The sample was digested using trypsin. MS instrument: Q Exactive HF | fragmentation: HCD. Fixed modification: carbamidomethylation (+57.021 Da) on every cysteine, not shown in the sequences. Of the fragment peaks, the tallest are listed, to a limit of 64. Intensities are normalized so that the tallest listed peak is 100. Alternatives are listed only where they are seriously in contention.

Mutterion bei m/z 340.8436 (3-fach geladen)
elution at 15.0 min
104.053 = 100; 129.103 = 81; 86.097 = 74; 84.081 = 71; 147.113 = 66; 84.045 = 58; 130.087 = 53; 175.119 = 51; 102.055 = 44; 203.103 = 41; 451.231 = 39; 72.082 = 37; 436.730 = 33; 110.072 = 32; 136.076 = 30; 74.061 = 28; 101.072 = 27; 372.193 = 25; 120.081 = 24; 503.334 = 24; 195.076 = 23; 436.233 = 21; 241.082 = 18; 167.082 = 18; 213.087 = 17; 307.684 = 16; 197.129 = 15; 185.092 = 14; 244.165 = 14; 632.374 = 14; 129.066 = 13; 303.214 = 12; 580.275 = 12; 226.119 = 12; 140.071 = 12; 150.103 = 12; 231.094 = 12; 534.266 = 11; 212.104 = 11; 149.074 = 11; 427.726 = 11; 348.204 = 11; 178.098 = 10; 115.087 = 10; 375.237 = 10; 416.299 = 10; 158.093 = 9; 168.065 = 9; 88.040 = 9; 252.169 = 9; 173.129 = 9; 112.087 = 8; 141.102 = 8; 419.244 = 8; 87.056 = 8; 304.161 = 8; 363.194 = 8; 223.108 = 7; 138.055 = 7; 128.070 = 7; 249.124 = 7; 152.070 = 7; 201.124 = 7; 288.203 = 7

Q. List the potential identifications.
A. MQEESLRK
Est. probability: 98%

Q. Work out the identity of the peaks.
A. y1^2 74.06; imm. E-H2O 84.05; imm. K-NH3 84.08; imm. L/I 86.10; imm. Q 101.07; imm. E 102.06; imm. M 104.05; imm. R-NH3 112.09; y1-H2O 129.10; y1-NH3 130.09; y1 147.11; y4^2 252.17; y2 303.21; y5-H2O^2 307.68; y3 416.30; y7-H2O^2 436.23; y7-NH3^2 436.73; y4 503.33; y5 632.37

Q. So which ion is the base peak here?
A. That's imm. M at m/z 104.053, in other words the immonium ion of methionine.

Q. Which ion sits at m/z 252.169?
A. mz=252.169; ion=y4^2; description=the last 4 residues (SLRK), charge 2+

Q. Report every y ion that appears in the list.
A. y1, y2, y3, y4 and y5.

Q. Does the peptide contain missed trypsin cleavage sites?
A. 1 skipped, after R7.